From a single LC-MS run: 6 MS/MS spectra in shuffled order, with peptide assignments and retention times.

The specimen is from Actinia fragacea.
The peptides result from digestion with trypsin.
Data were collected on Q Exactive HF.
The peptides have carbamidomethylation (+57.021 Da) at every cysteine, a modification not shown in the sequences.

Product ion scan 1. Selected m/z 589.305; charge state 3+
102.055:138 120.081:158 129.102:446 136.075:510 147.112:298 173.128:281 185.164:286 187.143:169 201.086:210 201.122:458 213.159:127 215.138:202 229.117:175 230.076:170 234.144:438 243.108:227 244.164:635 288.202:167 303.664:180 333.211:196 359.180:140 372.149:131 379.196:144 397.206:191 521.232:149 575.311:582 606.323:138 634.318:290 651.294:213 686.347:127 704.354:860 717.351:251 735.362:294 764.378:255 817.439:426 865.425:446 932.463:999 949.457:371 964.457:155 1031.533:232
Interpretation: YKDNITVDLENQVSK, confident
Fragment assignments:
- y8, 932.463
- y6, 704.354
- y5, 575.311
- immonium Y, 136.075
- int(TV), 201.122
- y1-H2O, 129.102
- y2, 234.144
- y7, 817.439
- b8, 949.457
- y1, 147.112
- b6, 735.362
- b5, 634.318
- int(TV-CO), 173.128
- b12^2, 717.351
- y9, 1031.533
- int(NQ), 243.108
- int(IT), 215.138
- y3, 333.211
- int(DL), 229.117
- int(DN), 230.076
- int(IT-CO), 187.143
- b4, 521.232
- a3, 379.196
- b6-H2O^2, 359.180
- a5, 606.323
- immonium E, 102.055
- int(ENQ), 372.149
- y6-H2O, 686.347
Retention time: 39.0 min

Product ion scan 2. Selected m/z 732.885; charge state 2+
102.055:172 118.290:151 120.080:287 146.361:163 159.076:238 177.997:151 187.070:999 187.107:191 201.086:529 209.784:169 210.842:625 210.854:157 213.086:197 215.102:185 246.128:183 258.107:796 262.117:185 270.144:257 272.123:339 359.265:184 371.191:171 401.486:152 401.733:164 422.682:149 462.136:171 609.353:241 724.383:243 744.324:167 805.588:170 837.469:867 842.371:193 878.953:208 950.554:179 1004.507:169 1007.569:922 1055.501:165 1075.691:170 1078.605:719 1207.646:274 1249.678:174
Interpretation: DAAEAGILDSYLVK, confident
Fragment assignments:
- b2, 187.070
- y9, 1007.569
- y7, 837.469
- b3, 258.107
- y10, 1078.605
- int(AE), 201.086
- int(AAE), 272.123
- y11, 1207.646
- y6, 724.383
- y5, 609.353
- a2, 159.076
- y3, 359.265
- y8, 950.554
- immonium E, 102.055
- int(EAGI), 371.191
Retention time: 63.5 min

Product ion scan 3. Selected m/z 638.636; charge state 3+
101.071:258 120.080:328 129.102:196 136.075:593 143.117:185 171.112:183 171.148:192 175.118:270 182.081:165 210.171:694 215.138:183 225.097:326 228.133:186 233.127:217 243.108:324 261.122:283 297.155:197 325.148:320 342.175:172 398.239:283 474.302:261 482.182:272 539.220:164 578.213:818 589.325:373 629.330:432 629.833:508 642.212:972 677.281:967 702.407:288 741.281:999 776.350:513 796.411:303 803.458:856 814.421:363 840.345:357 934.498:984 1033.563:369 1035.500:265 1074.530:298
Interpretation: IGVQITDSPYVVCCM[Oxidation]R, confident
Fragment assignments:
- y5, 741.281
- y4, 642.212
- y5-CH4SO, 677.281
- y4-CH4SO, 578.213
- immonium Y, 136.075
- y6-CH4SO, 776.350
- b8, 814.421
- y6, 840.345
- b8-H2O, 796.411
- b10, 1074.530
- b4, 398.239
- y3, 482.182
- y1, 175.118
- immonium Q, 101.071
- a2, 143.117
- b2, 171.112
Retention time: 50.7 min

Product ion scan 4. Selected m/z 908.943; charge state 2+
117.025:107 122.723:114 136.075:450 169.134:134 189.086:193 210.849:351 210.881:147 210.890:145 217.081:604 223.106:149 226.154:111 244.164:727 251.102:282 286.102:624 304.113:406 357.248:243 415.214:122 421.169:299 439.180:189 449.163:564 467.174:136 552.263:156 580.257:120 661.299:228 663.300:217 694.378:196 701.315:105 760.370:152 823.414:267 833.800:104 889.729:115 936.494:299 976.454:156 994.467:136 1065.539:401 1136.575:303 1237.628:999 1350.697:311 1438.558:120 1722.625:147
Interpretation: SESYITAEIESSYLPK, confident
Fragment assignments:
- y11, 1237.628
- y2, 244.164
- b3-H2O, 286.102
- b2, 217.081
- b4-H2O, 449.163
- immonium Y, 136.075
- b3, 304.113
- y9, 1065.539
- y12, 1350.697
- y10, 1136.575
- y8, 936.494
- int(SY), 251.102
- y7, 823.414
- y3, 357.248
- b6-H2O, 663.300
- y6, 694.378
- a2, 189.086
- a4, 439.180
- a5, 552.263
- b9-H2O, 976.454
- int(SY-CO), 223.106
- b9, 994.467
- b4, 467.174
- int(ITAE), 415.214
- b5, 580.257
- y2-H2O, 226.154
Retention time: 61.0 min

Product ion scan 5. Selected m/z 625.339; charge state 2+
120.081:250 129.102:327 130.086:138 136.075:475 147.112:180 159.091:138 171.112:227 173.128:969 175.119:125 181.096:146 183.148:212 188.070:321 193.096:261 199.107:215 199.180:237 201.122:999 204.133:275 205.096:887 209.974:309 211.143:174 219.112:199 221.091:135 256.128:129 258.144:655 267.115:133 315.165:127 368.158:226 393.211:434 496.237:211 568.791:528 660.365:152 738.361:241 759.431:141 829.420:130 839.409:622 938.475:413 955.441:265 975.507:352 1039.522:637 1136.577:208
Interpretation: LPTVTLEYEGK, confident
Fragment assignments:
- y9, 1039.522
- y7, 839.409
- y10^2, 568.791
- immonium Y, 136.075
- y8, 938.475
- y1-H2O, 129.102
- y2, 204.133
- y6, 738.361
- a2, 183.148
- y4, 496.237
- y10, 1136.577
- y1, 147.112
- b2, 211.143
- y1-NH3, 130.086
- y3-H2O, 315.165
Retention time: 44.7 min

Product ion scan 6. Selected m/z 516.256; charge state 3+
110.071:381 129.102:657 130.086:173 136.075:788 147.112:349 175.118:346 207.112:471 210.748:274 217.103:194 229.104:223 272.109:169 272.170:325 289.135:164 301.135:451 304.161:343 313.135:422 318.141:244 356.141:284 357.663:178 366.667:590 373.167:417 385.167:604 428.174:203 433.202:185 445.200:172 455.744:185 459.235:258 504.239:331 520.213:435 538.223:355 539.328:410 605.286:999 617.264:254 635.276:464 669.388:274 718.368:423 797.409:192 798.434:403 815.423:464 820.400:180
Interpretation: EAEHAPPPLTAEER, confident
Fragment assignments:
- y5, 605.286
- b7^2, 366.667
- y7, 815.423
- b6, 635.276
- b5-H2O, 520.213
- y6, 718.368
- immonium H, 110.071
- b5, 538.223
- y1, 175.118
- y2, 304.161
- y4, 504.239
- b6-H2O, 617.264
- b6^2, 318.141
- y3^2, 217.103
- y7-H2O, 797.409
- y3, 433.202
- b7-H2O^2, 357.663
Retention time: 20.1 min